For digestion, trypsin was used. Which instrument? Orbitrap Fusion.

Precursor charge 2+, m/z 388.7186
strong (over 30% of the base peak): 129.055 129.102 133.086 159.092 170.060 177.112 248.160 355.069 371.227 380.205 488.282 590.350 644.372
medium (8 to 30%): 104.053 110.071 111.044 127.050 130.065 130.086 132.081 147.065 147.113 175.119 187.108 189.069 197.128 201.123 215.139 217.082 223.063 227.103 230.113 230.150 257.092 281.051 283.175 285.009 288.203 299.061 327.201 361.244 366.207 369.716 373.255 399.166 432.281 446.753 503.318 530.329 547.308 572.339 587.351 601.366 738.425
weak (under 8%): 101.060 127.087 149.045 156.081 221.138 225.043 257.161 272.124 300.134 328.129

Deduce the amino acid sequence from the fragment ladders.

With a charge of 2+, the precursor at m/z 388.7186 amounts to 775.423 Da as a neutral molecule.

y series, read from the C-terminus, beginning at water plus a proton (19.018):
y1 147.113: +128.095 = K
y2 248.160: +101.047 = T
y3 361.244: +113.084 = L/I
y4 432.281: +71.037 = A
y5 503.318: +71.037 = A
y6 590.350: +87.032 = S
MH+ exceeds the last y ion by 186.08, corresponding to W

The matched peptide reads WSAALTK and has a calculated mass of 775.423 Da. Caveat: nothing in these steps tells L from I.

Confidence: 99%
Peak identities: {"imm. W": 159.092, "y6": 590.350, "y2": 248.160, "y1-H2O": 129.102, "precursor-NH3^2": 380.205, "y5": 503.318, "int SAA": 230.113, "y4": 432.281, "y1": 147.113, "y1-NH3": 130.086, "y3": 361.244, "y2-H2O": 230.150, "y6-H2O": 572.339}